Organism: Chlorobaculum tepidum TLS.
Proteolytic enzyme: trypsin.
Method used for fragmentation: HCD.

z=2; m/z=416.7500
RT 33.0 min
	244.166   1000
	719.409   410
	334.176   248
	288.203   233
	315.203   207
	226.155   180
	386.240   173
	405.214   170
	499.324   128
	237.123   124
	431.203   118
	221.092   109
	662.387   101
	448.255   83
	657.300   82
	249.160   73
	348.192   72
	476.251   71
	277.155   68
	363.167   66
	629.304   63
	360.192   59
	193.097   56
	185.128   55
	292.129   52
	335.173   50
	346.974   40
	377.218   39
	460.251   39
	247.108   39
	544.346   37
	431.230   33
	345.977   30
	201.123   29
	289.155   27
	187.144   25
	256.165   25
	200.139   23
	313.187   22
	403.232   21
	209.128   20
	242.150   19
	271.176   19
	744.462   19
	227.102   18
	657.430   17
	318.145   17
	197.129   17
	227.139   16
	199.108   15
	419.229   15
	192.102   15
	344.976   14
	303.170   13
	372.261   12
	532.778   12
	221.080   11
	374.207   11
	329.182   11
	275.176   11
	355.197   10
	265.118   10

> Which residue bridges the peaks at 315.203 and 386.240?
gap=71.037; residue=alanine (A); residue mass=71.037

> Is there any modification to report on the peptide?
Nope.

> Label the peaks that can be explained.
internal-LA (185.128) | internal-GY-CO (193.097) | internal-GY (221.092) | y2-H2O (226.155) | y2-NH3 (227.139) | y2 (244.166) | internal-YL-CO (249.160) | internal-LAA (256.165) | internal-YL (277.155) | y3 (315.203) | b3 (334.176) | internal-YLA (348.192) | y4 (386.240) | internal-GYLA (405.214) | internal-YLAA (419.229) | y5 (499.324) | y6 (662.387) | y7 (719.409)

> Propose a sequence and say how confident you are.
IGYLAAPK
P(correct): 99%

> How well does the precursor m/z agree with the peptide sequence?
Calculation gives m/z 416.7500, hence an error of 0.0 ppm.

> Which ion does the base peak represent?
mz=244.166; ion=y2; description=the last 2 residues (PK), charge 1+

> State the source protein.
Aspartate/prephenate aminotransferase (CT0966, Q8KDS8), residues 252 to 259.